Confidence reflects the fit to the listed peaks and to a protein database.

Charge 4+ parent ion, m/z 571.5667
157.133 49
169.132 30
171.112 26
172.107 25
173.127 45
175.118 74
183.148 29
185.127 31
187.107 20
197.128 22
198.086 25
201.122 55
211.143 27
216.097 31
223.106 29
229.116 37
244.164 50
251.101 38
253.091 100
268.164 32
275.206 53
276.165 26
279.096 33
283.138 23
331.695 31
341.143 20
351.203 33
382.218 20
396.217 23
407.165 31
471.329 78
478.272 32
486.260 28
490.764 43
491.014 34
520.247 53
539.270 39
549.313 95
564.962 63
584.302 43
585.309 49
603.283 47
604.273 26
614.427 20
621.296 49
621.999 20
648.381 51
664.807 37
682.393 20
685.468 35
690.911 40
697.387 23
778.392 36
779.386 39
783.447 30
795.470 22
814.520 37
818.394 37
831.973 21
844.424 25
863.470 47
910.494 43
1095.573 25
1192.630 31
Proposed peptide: DHPGLTPGQDIIRPLSDPVKK - 90%
PTMs: none | Chemical formula: C101H167N29O31 | Calculated monoisotopic mass: 2282.2383 Da | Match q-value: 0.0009 | Source protein: dihydroxy-acid dehydratase (PHATRDRAFT_20547, B7G0B2)
Fragment matches: b2+ (253.091) | internal-PGL (268.164) | y2+ (275.206) | internal-PGQ (283.138) | b4+ (407.165) | y4+ (471.329) | b5+ (520.247) | b6-H2O+ (603.283) | b6+ (621.296) | y12-NH3++ (682.393) | y12++ (690.911) | y14++ (783.447) | y15++ (831.973)

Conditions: The sample derives from Phaeodactylum tricornutum. The sample: material: cells. Protein cleavage by trypsin. Spectrometer: Q Exactive Plus.